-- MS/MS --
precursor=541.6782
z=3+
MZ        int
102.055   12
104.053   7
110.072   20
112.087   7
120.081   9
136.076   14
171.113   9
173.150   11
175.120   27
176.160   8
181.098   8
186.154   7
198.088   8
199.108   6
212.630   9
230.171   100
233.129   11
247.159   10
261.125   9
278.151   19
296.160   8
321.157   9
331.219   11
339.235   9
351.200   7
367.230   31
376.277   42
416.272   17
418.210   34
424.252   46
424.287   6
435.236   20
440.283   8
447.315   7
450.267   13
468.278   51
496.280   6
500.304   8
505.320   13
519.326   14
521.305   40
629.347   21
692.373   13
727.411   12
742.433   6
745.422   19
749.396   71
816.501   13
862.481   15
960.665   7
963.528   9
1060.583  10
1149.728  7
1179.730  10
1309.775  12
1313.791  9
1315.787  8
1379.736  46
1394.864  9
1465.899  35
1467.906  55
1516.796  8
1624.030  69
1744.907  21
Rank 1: (+229.16)-TIGK(+229.16)GNFAK(+229.16) [highly likely, 90%]
PTMs: a TMT 6/10/11-plex tag on the N-terminus, a TMT 6/10/11-plex tag on K4 and a TMT 6/10/11-plex tag on K9; Chemical formula: C66[13C]12H130N15[15N]3O18; Calculated monoisotopic mass: 1622.0124 Da; Share of listed intensity explained: 15%; Bond coverage: 4 of 8; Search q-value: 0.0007; Residues whose order the peaks leave open: G3-F7
Fragment ions:
- imm(F), 120.081
- whole tag, 230.171
- b1, 331.219
- y1, 376.277
- y2, 447.315
- y7, 1179.730

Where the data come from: The biological source of the sample is Homo sapiens. Experimental condition: strain: iPSC line with NKX2-1 GFP and SFTPC tdTomato reporters; material: iPSC-derived alveolar epithelial type 2 cells; genotype: doxycycline-inducible KRAS G12D in AAVS1; extract: whole proteome; tmt mix: doxycycline vs vehicle. The protease used was trypsin. What were the spectra measured on? Q Exactive HF-X. Fragment m/z values are singly charged equivalents where a charge could be assigned, and as recorded otherwise.